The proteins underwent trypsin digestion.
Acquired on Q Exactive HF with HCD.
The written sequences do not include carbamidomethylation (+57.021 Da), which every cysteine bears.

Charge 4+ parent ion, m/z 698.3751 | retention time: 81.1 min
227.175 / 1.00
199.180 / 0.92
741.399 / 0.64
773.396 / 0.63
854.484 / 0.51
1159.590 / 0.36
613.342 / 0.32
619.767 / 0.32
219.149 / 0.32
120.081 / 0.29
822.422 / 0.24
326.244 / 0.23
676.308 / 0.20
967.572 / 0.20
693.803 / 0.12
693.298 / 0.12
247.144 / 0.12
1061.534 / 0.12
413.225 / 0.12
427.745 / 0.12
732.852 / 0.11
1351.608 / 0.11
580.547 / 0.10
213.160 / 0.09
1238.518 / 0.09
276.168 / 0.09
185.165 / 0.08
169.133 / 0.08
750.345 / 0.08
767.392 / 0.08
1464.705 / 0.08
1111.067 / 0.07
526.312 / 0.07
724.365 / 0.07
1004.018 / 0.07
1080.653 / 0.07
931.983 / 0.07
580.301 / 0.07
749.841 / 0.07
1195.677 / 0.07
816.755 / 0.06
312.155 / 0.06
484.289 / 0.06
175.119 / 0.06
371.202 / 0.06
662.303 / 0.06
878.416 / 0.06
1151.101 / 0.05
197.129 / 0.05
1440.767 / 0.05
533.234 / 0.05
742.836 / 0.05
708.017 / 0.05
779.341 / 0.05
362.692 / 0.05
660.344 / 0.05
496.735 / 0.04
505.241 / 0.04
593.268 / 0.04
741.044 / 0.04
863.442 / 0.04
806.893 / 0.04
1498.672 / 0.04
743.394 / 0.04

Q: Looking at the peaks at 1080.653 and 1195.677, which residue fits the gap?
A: The two peaks differ by 115.024; this matches aspartate (D), residue mass 115.027.

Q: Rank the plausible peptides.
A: {"ILVFPVDGSHWVNMDLLIQSLHTR": "secure, 99%"}

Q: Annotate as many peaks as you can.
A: 120.081 -> imm F | 169.133 -> internal PV-CO | 175.119 -> y1+ | 185.165 -> internal LV-CO | 197.129 -> internal PV | 199.180 -> a2+ | 213.160 -> internal LV | 219.149 -> internal VF-CO | 227.175 -> b2+ | 247.144 -> internal VF | 276.168 -> y2+ | 312.155 -> internal PVD | 326.244 -> b3+ | 362.692 -> y6-NH3++ | 371.202 -> y6++ | 413.225 -> y3+ | 427.745 -> y7++ | 484.289 -> y8++ | 526.312 -> y4+ | 593.268 -> internal PVDGSH | 613.342 -> y5+ | 708.017 -> y18+++ | 724.365 -> y6-NH3+ | 741.044 -> y19+++ | 741.399 -> y6+ | 773.396 -> y20+++ | 822.422 -> y21+++ | 854.484 -> y7+ | 931.983 -> y15++ | 967.572 -> y8+ | 1004.018 -> y17++ | 1061.534 -> y18++ | 1080.653 -> y9+ | 1111.067 -> y19++ | 1159.590 -> y20++ | 1195.677 -> y10+ | 1440.767 -> y12+

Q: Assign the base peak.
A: m/z 227.175 is identified as b2+, representing the first 2 residues (IL), charge 1+.

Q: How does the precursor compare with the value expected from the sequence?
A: Computed m/z 698.3744, giving +0.9 ppm error.

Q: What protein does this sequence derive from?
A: UDP-glucuronosyltransferase (F2P81_022751, A0A2U9CND9), residues 27 to 50; number of other genes with the same peptide: 1.

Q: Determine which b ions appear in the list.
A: b2 and b3.